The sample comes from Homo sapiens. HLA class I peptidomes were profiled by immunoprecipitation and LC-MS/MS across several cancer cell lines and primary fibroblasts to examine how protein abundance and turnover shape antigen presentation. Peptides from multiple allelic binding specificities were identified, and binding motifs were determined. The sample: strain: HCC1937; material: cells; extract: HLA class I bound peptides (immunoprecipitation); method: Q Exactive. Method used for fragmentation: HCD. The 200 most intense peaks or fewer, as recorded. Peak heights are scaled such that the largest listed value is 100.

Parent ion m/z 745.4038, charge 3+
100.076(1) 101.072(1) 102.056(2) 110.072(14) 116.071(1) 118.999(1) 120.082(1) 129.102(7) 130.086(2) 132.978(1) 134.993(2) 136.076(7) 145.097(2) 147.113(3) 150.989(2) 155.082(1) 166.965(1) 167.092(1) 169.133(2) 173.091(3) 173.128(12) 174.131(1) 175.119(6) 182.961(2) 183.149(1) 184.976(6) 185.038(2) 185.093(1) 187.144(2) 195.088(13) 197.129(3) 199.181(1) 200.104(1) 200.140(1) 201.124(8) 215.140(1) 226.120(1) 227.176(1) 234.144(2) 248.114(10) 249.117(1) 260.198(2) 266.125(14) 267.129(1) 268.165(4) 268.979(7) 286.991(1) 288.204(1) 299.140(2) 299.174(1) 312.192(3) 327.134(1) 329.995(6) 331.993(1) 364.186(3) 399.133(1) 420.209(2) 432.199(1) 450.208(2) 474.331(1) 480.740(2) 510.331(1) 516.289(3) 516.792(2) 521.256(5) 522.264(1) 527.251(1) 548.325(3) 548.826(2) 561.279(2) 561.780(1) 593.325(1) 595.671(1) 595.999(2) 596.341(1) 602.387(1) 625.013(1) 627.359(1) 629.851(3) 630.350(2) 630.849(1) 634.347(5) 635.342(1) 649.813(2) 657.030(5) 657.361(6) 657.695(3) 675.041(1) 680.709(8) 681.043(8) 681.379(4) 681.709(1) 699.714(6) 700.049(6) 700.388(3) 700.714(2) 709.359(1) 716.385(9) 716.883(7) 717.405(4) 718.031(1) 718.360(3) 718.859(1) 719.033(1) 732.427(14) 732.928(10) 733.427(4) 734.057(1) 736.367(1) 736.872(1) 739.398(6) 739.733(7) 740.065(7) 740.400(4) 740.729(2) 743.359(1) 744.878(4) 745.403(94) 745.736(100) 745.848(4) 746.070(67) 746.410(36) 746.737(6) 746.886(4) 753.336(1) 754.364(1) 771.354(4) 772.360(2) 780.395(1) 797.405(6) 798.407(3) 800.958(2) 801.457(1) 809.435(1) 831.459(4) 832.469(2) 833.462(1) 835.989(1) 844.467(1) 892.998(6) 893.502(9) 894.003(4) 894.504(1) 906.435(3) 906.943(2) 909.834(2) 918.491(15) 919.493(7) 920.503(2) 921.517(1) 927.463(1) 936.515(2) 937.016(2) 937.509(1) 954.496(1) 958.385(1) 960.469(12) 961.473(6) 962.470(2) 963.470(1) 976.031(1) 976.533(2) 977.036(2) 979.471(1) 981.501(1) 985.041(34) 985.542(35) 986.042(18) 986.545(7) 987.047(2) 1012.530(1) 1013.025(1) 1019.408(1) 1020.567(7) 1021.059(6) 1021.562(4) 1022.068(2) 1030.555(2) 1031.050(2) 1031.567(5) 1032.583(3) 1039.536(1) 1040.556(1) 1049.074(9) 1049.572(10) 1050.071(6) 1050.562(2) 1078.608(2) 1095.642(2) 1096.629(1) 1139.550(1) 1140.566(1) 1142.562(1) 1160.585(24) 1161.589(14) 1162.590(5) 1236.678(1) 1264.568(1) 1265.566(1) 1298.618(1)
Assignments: 175.119 [y1+] | 1095.642 [y11+] | 548.325 [y11++] | 627.359 [y13++] | 732.427 [y15++] | 800.958 [y16++] | 844.467 [y17++] | 892.998 [y18++] | 936.515 [y19++] | 985.041 [y20++] | 657.030 [y20+++] | 1020.567 [y21++] | 680.709 [y21+++] | 1049.074 [y22++] | 699.714 [y22+++] | 195.088 [b2+] | 266.125 [b3+] | 450.208 [b5+] | 771.354 [b8+] | 981.501 [b10+] | 1139.550 [b12+] | 718.360 [b15++] | 1030.555 [b22++] | 1078.608 [y11-NH3+] | 1236.678 [y13-NH3+] | 976.031 [y20-H2O++] | 976.533 [y20-NH3++] | 1040.556 [y22-NH3++] | 248.114 [b3-H2O+] | 432.199 [b5-H2O+] | 753.336 [b8-H2O+] | 561.279 [b12-H2O++] | 709.359 [b15-H2O++] | 780.395 [b17-H2O++] | 167.092 [a2+] | 743.359 [a8+] | 739.398 [prec-H2O+++] | 745.403 [prec+++] | 226.120 [internal GAP] | 101.072 [imm(Q)] | 110.072 [imm(H)] | 249.117 [b3-H2O+ 13C] | 267.129 [b3+ 13C] | 548.826 [y11++ 13C] | 561.780 [b12-H2O++ 13C] | 657.361 [y20+++ 13C] | 657.695 [y20+++ 13C2] | 681.043 [y21+++ 13C] | 681.379 [y21+++ 13C2] | 681.709 [y21+++ 13C3] | 700.049 [y22+++ 13C] | 700.388 [y22+++ 13C2] | 718.859 [b15++ 13C] | 732.928 [y15++ 13C] | 733.427 [y15++ 13C2] | 739.733 [prec-H2O+++ 13C] | 740.065 [prec-H2O+++ 13C2] | 740.400 [prec-H2O+++ 13C3] | 745.736 [prec+++ 13C] | 746.070 [prec+++ 13C2] | 746.410 [prec+++ 13C3] | 772.360 [b8+ 13C] | 801.457 [y16++ 13C] | 893.502 [y18++ 13C] | 894.003 [y18++ 13C2] | 894.504 [y18++ 13C3] | 937.016 [y19++ 13C] | 977.036 [y20-NH3++ 13C] | 985.542 [y20++ 13C] | 986.042 [y20++ 13C2] | 986.545 [y20++ 13C3] | 1031.050 [b22++ 13C] | 1049.572 [y22++ 13C] | 1050.071 [y22++ 13C2]
Match: HGAPSPSHPISAPQAAAAAALRR
Confidence: 0.99
Close rivals: n/a
Mods: none
Molecular formula: C96H156N34O28
Monoisotopic mass: 2233.1828 Da
Precursor error: +3.0 ppm
Share of listed intensity explained: 65%
Cleavages seen: 12 of 22
Organism: Homo sapiens